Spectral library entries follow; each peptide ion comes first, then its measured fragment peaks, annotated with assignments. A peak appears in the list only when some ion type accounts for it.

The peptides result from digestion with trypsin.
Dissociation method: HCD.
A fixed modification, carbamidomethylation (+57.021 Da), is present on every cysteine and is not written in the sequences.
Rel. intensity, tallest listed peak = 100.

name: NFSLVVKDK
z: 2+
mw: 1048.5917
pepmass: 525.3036
ions:
- [120.081, 24, "F immonium"]
- [129.102, 25, "y1-H2O"]
- [130.086, 6, "y1-NH3"]
- [147.113, 10, "y1"]
- [173.128, 4, "internal-SL-CO"]
- [201.123, 6, "internal-SL"]
- [207.113, 3, "internal-FS-CO"]
- [217.097, 15, "internal-FS-H2O"]
- [228.170, 8, "internal-VK"]
- [234.123, 88, "a2"]
- [235.107, 4, "internal-FS"]
- [244.129, 3, "y2-H2O"]
- [245.092, 6, "b2-NH3"]
- [262.118, 33, "b2"]
- [262.139, 12, "y2"]
- [300.191, 10, "internal-SLV"]
- [331.140, 14, "b3-H2O"]
- [332.123, 4, "b3-NH3"]
- [349.150, 9, "b3"]
- [372.224, 3, "y3-H2O"]
- [390.235, 15, "y3"]
- [399.260, 6, "internal-SLVV"]
- [444.224, 5, "b4-H2O"]
- [459.276, 3, "y8-H2O(2+)"]
- [468.281, 9, "y8(2+)"]
- [471.291, 3, "y4-H2O"]
- [489.303, 24, "y4"]
- [516.296, 4, "precursor-H2O(2+)"]
- [516.790, 7, "precursor-NH3(2+)"]
- [588.371, 27, "y5"]
- [701.454, 30, "y6"]
- [770.477, 5, "y7-H2O"]
- [788.486, 100, "y7"]
- [935.554, 7, "y8"]
Probability correct: 99%

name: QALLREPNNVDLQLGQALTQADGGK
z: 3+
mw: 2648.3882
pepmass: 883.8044
ions:
- [200.103, 8, "b2"]
- [242.150, 10, "internal-LQ"]
- [261.155, 13, "y3"]
- [313.187, 9, "b3"]
- [357.177, 7, "internal-DLQ"]
- [376.182, 10, "y4"]
- [447.220, 16, "y5"]
- [509.775, 9, "b9-H2O(2+)"]
- [510.270, 10, "b9-NH3(2+)"]
- [518.780, 10, "b9(2+)"]
- [559.803, 7, "b10-NH3(2+)"]
- [575.278, 13, "y6"]
- [616.822, 25, "b11-H2O(2+)"]
- [625.828, 21, "b11(2+)"]
- [673.365, 8, "b12-H2O(2+)"]
- [676.326, 37, "y7"]
- [682.371, 10, "b12(2+)"]
- [694.388, 10, "b6-NH3"]
- [711.414, 9, "b6"]
- [737.393, 18, "b13-H2O(2+)"]
- [746.399, 12, "b13(2+)"]
- [789.409, 35, "y8"]
- [794.433, 6, "b14-NH3(2+)"]
- [802.941, 8, "b14(2+)"]
- [860.446, 39, "y9"]
- [905.484, 6, "b8-NH3"]
- [971.480, 8, "y10-NH3"]
- [988.507, 14, "y10"]
- [1019.526, 10, "b9-NH3"]
- [1028.500, 10, "y11-NH3"]
- [1036.553, 10, "b9"]
- [1045.526, 100, "y11"]
- [1118.594, 6, "b10-NH3"]
- [1135.620, 16, "b10"]
- [1158.610, 45, "y12"]
- [1233.623, 17, "b11-NH3"]
- [1250.647, 30, "b11"]
- [1269.644, 12, "y13-NH3"]
- [1286.667, 12, "y13"]
- [1346.708, 6, "b12-NH3"]
- [1363.729, 21, "b12"]
- [1491.787, 12, "b13"]
- [1514.777, 11, "y15"]
Probability correct: 99%

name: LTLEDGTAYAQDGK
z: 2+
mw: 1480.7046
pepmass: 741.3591
ions:
- [129.102, 4, "y1-H2O"]
- [147.113, 3, "y1"]
- [187.144, 45, "a2"]
- [197.128, 26, "b2-H2O"]
- [204.134, 13, "y2"]
- [215.139, 60, "b2"]
- [243.134, 20, "internal-LE"]
- [310.212, 38, "b3-H2O"]
- [319.161, 17, "y3"]
- [326.171, 3, "internal-TLE-H2O"]
- [328.223, 4, "b3"]
- [344.181, 7, "internal-TLE"]
- [358.161, 11, "internal-LED"]
- [429.209, 5, "y4-H2O"]
- [430.193, 8, "y4-NH3"]
- [447.220, 20, "y4"]
- [457.266, 6, "b4"]
- [459.209, 6, "internal-TLED"]
- [478.193, 3, "internal-YAQD"]
- [518.257, 37, "y5"]
- [572.292, 3, "b5"]
- [625.288, 5, "y12-H2O(2+)"]
- [634.292, 3, "y12(2+)"]
- [681.320, 43, "y6"]
- [752.356, 38, "y7"]
- [853.404, 18, "y8"]
- [892.413, 6, "y9-H2O"]
- [910.425, 56, "y9"]
- [1007.442, 11, "y10-H2O"]
- [1025.452, 100, "y10"]
- [1136.483, 24, "y11-H2O"]
- [1154.494, 72, "y11"]
- [1249.567, 5, "y12-H2O"]
- [1267.577, 45, "y12"]
- [1368.624, 8, "y13"]
Probability correct: 99%